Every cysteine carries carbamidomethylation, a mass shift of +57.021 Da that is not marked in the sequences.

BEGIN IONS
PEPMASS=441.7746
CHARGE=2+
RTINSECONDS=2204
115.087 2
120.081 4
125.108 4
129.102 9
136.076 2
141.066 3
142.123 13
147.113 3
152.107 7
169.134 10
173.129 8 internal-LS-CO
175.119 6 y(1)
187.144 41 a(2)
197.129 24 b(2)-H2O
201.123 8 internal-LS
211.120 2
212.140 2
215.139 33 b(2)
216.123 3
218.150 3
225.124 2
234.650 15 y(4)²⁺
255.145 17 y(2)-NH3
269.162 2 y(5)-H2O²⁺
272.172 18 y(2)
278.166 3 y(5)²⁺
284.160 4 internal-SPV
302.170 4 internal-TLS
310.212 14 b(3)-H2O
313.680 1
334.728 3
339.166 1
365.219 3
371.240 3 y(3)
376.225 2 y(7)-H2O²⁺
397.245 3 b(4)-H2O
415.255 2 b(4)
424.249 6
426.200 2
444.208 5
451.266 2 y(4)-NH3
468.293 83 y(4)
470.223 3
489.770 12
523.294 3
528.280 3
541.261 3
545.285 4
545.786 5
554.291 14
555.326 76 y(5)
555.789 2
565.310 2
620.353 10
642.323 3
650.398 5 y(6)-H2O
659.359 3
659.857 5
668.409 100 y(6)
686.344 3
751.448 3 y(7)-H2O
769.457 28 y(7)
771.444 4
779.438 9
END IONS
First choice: LTLSPVPR
Estimated probability: 0.99
Chemical formula: C40H71N11O11; Bond coverage: 7 of 7; Residues the ladder does not order: none

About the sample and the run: Source organism: Homo sapiens. For these spectra the fragmentation method was HCD.